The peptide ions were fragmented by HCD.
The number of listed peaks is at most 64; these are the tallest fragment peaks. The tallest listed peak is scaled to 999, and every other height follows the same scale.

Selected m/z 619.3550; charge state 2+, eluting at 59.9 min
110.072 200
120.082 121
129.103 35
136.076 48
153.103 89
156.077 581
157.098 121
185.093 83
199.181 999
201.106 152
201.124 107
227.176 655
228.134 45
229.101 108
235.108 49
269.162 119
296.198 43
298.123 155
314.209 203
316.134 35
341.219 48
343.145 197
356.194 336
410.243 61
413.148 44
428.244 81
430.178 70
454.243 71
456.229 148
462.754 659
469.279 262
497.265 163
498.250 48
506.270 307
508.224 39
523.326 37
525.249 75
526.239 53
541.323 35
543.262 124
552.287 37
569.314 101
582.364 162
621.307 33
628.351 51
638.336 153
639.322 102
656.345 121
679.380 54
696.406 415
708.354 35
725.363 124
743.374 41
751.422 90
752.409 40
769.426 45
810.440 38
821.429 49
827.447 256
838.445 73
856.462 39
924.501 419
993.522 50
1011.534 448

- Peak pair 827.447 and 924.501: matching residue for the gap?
  Gap of 97.054 observed, consistent with residue mass 97.053 for proline (P).

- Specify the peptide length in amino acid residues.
  Number of residues: 11.

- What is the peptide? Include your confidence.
  LLSPMNLLSLH [99%]

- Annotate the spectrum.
  110.07 = imm(H), 156.08 = y1, 157.10 = SP-CO internal, 185.09 = SP internal, 199.18 = a2, 201.11 = PM-CO internal, 201.12 = LS internal, 227.18 = b2, 228.13 = NL internal, 229.10 = PM internal, 269.16 = y2, 296.20 = b3-H2O, 298.12 = SPM-H2O internal, 314.21 = b3, 316.13 = SPM internal, 341.22 = NLL internal, 343.15 = PMN internal, 356.19 = y3, 430.18 = SPMN internal, 454.24 = y8-NH3²⁺, 456.23 = PMNL internal, 462.75 = y8²⁺, 469.28 = y4, 497.27 = y9-H2O²⁺, 506.27 = y9²⁺, 569.31 = PMNLL internal, 582.36 = y5, 628.35 = a6, 638.34 = b6-H2O, 639.32 = b6-NH3, 656.35 = b6, 679.38 = y6-NH3, 696.41 = y6, 751.42 = b7-H2O, 752.41 = b7-NH3, 769.43 = b7, 827.45 = y7, 924.50 = y8, 993.52 = y9-H2O, 1011.53 = y9

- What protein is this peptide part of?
  Sphingosine kinase 1 (SPHK1, Q9NYA1), residues 146 to 156.

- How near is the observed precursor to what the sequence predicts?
  The expected m/z is 619.3523, making the error +4.4 ppm.

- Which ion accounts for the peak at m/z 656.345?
  The signal at m/z 656.345 is annotated b6: the first 6 residues (LLSPMN), charge 1+.